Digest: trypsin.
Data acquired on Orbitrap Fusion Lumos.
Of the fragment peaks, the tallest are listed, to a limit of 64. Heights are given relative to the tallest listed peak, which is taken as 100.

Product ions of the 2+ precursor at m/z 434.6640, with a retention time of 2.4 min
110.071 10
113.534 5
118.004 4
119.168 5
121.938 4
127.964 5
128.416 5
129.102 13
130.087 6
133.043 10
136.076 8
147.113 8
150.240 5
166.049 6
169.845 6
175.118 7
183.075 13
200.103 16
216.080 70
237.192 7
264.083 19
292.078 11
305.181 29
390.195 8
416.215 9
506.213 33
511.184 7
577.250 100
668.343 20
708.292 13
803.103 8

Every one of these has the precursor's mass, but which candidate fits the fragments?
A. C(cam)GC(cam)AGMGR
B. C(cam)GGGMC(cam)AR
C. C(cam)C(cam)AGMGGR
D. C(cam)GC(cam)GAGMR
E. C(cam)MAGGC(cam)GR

E - C(cam)MAGGC(cam)GR.

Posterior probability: 98%
Peak labels: 133.043 -> a1, 175.118 -> y1, 264.083 -> a2, 292.078 -> b2, 506.213 -> y5, 577.250 -> y6, 708.292 -> y7